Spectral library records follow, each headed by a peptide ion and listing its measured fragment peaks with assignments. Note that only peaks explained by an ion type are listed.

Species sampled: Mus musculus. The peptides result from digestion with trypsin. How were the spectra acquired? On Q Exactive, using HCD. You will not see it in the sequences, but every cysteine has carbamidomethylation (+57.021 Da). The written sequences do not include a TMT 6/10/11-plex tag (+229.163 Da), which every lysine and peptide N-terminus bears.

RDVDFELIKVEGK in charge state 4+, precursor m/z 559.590
102.06	6	imm. E
120.08	17	imm. F
193.64	6	b1^2
230.17	57	intact tag
251.15	43	b2^2
277.12	6	int(FE)
300.69	5	b3^2
358.20	100	b4^2
376.28	9	y1
390.20	3	int(FEL)
431.74	5	b5^2
433.30	33	y2
471.35	2	int(IK)
484.27	9	b2-NH3
496.26	29	b6^2
509.84	21	y5^2
525.65	9	b9^3
544.33	4	y3-H2O
552.80	13	b7^2
562.34	23	y3
566.38	14	y6^2
583.34	5	b3-NH3
584.43	4	int(LIK)
609.34	4	b8^2
622.92	15	y7^2
661.41	21	y4
687.45	3	y8^2
698.37	14	b4-NH3
715.39	11	b4
760.98	10	y9^2
787.97	2	b9^2
845.44	4	b5-NH3
974.48	4	b6-NH3
991.50	8	b6
1076.59	3	a7
1104.59	4	b7
1217.67	3	b8
Probability: 0.99

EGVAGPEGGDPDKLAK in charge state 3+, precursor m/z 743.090
230.17	89	intact tag
331.22	10	a1
359.21	22	b1
376.28	24	y1
416.23	19	b2
447.31	15	y2
459.33	59	y4^2
487.31	21	a3
515.30	35	b3
560.40	9	y3
565.37	100	y6^2
586.34	20	b4
643.36	17	b5
869.46	6	b7
1098.53	24	b10
Probability: 0.99

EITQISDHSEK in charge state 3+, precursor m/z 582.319
101.07	7	imm. Q
102.06	10	imm. E
110.07	100	imm. H
230.17	87	intact tag
356.20	13	y4-H2O^2
359.21	26	b1
376.28	90	y1
444.30	9	a2
472.30	27	b2
505.32	30	y2
555.33	13	b3-H2O
573.35	18	b3
574.34	8	y3-H2O
592.35	53	y3
701.40	38	b4
729.41	9	y4
844.44	9	y5
1016.55	16	b7
Probability: 0.99

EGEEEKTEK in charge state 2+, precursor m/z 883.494
230.17	100	intact tag
331.22	19	a1
359.21	21	b1
376.28	43	y1
482.32	13	y4^2
505.32	11	y2
517.28	9	a3
545.28	17	b3
546.84	13	y5^2
606.37	17	y3
611.36	4	y6^2
674.32	12	b4
695.86	9	b8^2
704.39	22	y8^2
803.36	12	b5
874.48	14	prec-H2O^2
963.62	10	y4
1092.67	7	y5
1160.63	6	b6
1221.71	4	y6
1390.70	8	b8
1391.71	10	b8 isotope
1407.77	10	y8
1408.77	11	y8 isotope
Probability: 0.99

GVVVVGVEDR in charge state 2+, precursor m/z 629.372
102.06	5	imm. E
112.09	9	imm. R-NH3
157.11	5	y1-H2O
158.09	17	y1-NH3
175.12	100	y1
230.17	78	intact tag
256.17	5	int(VVG)
259.20	5	a1
273.12	9	y2-NH3
287.19	22	b1
290.15	38	y2
358.27	22	a2
386.26	35	b2
457.33	7	a3
485.33	45	b3
556.40	7	a4
575.28	7	y5
584.40	45	b4
674.35	5	y6
683.47	15	b5
740.49	25	b6
773.41	6	y7
839.56	6	b7
872.48	7	y8
968.60	5	b8
1083.62	7	b9
Probability: 0.99

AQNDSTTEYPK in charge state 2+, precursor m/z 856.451
136.08	5	imm. Y
230.17	90	intact tag
273.21	14	a1
301.21	26	b1
376.28	25	y1
401.27	6	a2
429.27	15	b2
473.33	100	y2
515.32	2	a3
543.31	6	b3
636.39	18	y3
641.31	2	b4-NH3
658.34	42	b4
745.37	8	b5
747.42	2	y4-H2O
765.44	3	y4
818.42	2	a6
828.41	2	b6-H2O
846.42	3	b6
847.94	3	prec-NH3^2
866.48	2	y5
929.46	5	b7-H2O
947.46	8	b7
967.53	2	y6
1048.51	3	a8
1054.56	9	y7
1058.50	7	b8-H2O
1059.48	2	b8-NH3
1076.51	22	b8
1239.57	9	b9
Probability: 0.99